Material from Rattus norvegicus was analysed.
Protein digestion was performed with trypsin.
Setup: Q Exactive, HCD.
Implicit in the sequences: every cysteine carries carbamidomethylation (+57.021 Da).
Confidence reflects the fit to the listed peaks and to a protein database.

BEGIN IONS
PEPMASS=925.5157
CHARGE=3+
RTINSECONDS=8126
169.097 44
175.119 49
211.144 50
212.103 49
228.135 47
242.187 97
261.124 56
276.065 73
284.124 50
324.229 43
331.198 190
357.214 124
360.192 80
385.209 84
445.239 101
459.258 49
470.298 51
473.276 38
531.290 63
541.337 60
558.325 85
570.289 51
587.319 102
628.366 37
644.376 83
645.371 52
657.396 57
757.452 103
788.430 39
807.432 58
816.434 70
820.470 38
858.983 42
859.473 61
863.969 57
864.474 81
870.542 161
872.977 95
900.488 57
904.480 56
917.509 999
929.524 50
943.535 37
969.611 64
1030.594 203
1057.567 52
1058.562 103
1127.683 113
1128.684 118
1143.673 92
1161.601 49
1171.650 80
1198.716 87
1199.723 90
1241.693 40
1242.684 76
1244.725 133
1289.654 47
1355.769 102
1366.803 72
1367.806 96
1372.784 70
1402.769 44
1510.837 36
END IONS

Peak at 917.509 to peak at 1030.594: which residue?
Gap: 113.085 | Match: leucine or isoleucine (L/I) | Residue mass: 113.084

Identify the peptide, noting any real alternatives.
{"LKDIASEFKEQLQTLIPYVLNPSK": "confident, 99%"}

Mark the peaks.
331.20 -> y3 | 445.24 -> y4 | 558.33 -> y5 | 657.40 -> y6 | 917.51 -> y8 | 459.26 -> y8(2+) | 1030.59 -> y9 | 1143.67 -> y10 | 1244.73 -> y11 | 1372.78 -> y12 | 242.19 -> b2 | 357.21 -> b3 | 470.30 -> b4 | 541.34 -> b5 | 628.37 -> b6 | 904.48 -> b8 | 1161.60 -> b10 | 1402.77 -> b12 | 816.43 -> b14(2+) | 872.98 -> b15(2+) | 929.52 -> b16(2+) | 900.49 -> y8-17 | 1355.77 -> y12-17 | 807.43 -> b14-18(2+) | 863.97 -> b15-18(2+) | 864.47 -> b15-17(2+) | 211.14 -> int. IP | 212.10 -> int. NP | 228.14 -> int. LN | 261.12 -> int. PY | 324.23 -> int. LIP | 360.19 -> int. PYV | 473.28 -> int. IPYV | 587.32 -> int. PYVLN
Further peaks fit a co-eluting peptide: DCVGSEVENACANPAAGTVILLENLR (3+, m/z 924.78): 175.12 -> y1 | 276.07 -> b2 | 531.29 -> y4 | 644.38 -> y5 | 757.45 -> y6 | 870.54 -> y7 | 969.61 -> y8 | 1127.68 -> y10 | 1198.72 -> y11 | 1366.80 -> y13